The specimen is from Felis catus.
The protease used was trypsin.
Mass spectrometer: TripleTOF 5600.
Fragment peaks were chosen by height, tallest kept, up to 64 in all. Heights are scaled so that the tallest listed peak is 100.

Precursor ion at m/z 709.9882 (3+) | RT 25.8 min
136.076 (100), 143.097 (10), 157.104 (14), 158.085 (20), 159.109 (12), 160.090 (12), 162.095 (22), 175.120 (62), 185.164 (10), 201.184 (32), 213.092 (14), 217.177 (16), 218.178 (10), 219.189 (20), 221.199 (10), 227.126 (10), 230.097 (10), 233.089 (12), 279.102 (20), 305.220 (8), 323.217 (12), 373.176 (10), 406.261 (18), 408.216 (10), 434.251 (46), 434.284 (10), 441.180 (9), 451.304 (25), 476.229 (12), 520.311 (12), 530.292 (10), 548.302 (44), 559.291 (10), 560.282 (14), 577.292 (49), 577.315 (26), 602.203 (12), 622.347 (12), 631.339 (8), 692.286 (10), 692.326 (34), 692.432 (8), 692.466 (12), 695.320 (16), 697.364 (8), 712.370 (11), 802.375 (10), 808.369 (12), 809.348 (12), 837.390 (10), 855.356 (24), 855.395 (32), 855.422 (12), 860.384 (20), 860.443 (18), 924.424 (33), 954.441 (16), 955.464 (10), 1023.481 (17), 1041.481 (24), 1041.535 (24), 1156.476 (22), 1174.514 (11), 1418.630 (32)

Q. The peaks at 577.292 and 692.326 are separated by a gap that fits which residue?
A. The match is aspartate (D): gap 115.034, residue mass 115.027.

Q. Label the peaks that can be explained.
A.
- y1, 175.120
- y5, 577.292
- y6, 692.326
- y7, 855.395
- y8, 954.441
- y9, 1041.481
- b1, 434.251
- b2, 548.302
- b3, 695.320
- b7, 1174.514
- y5-H2O, 559.291
- y7-H2O, 837.390
- y9-H2O, 1023.481
- b2-H2O, 530.292
- b3-CH4SO, 631.339
- b7-H2O, 1156.476
- b9-H2O, 1418.630
- a1, 406.261
- a2, 520.311
- Y immonium, 136.076

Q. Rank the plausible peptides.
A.
1. (itraq8)-ENM(ox)NDYSVYDTSVDR - almost certain, 99%

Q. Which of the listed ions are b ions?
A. b1, b2, b3 and b7.

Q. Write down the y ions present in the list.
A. y1, y5, y6, y7, y8 and y9.